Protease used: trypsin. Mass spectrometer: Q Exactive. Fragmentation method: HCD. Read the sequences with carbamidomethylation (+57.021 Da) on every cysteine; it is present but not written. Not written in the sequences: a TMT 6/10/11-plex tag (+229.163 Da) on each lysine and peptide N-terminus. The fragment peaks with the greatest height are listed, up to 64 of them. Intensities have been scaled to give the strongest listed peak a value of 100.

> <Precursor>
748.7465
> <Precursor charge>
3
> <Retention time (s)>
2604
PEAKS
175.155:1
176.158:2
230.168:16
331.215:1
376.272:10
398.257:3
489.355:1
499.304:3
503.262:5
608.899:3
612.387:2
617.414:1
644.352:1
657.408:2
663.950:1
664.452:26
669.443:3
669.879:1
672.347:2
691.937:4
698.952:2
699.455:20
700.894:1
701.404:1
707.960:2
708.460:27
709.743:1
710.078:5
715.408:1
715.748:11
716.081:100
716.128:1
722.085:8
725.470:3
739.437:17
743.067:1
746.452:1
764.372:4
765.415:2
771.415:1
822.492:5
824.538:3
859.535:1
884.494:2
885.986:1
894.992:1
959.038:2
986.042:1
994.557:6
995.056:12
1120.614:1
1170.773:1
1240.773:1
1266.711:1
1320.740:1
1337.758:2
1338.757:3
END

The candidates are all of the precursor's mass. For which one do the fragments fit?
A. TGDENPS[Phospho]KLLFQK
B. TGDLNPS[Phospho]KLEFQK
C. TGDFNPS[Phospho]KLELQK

C. b and y ions matched: 4 for A, 3 for B and 8 for C.

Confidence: confident, 98%
Peak assignments: precursor-H3PO4+++ = 716.081, tag ion = 230.168, y1 = 376.272, b3 = 503.262, y10-H3PO4++ = 822.492, y8-H3PO4++ = 691.937, b5 = 764.372, y6++ = 608.899, b10-H3PO4++ = 765.415, y3 = 617.414, b1 = 331.215, b12-H3PO4++ = 885.986, y5 = 859.535, b8-H3PO4++ = 644.352, precursor-NH3+++ = 743.067, b9-H3PO4++ = 700.894, y4 = 746.452